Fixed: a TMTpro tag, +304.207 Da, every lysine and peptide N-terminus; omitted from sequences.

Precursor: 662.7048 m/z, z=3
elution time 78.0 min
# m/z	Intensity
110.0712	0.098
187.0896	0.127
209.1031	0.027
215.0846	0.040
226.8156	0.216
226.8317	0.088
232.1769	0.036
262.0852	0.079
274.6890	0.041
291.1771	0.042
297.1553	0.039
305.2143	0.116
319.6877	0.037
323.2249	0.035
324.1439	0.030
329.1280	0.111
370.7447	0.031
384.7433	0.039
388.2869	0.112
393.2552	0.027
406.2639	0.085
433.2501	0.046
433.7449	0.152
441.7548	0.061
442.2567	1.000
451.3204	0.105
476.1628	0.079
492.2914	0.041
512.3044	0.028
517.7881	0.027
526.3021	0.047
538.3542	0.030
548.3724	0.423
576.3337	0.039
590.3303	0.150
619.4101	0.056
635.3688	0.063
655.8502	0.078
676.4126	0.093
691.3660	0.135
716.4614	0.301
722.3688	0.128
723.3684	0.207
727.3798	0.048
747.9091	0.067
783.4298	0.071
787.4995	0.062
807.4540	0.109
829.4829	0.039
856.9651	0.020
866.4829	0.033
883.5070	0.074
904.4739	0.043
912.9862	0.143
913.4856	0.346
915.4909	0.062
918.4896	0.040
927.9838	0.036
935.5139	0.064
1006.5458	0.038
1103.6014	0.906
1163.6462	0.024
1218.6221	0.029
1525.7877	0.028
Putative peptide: RHGLDPAQMALAFVR
How sure: 99%
Close rivals: n/a
Formula: C82[13C]7H145N25[15N]2O22S | Matched intensity: 52% | Backbone bonds with an ion: 11 of 14 | Precursor neutral mass: 1985.093 Da
Peak identities: {"492.2914": "y4", "676.4126": "y6", "807.4540": "y7", "935.5139": "y8", "1006.5458": "y9", "1103.6014": "y10", "1218.6221": "y11", "1525.7877": "y14", "384.7433": "b4^2+", "883.5070": "b5", "442.2567": "b5^2+", "526.3021": "b7^2+", "590.3303": "b8^2+", "655.8502": "b9^2+", "691.3660": "b10^2+", "747.9091": "b11^2+", "783.4298": "b12^2+", "856.9651": "b13^2+", "918.4896": "y8-NH3", "291.1771": "b2-NH3^2+", "319.6877": "b3-NH3^2+", "866.4829": "b5-NH3", "433.2501": "b5-H2O^2+", "433.7449": "b5-NH3^2+", "517.7881": "b7-NH3^2+", "297.1553": "int(PAQ)", "110.0712": "immonium H", "305.2143": "tag ion"}

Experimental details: Protein cleavage by trypsin. What were the spectra measured on? Orbitrap Fusion Lumos.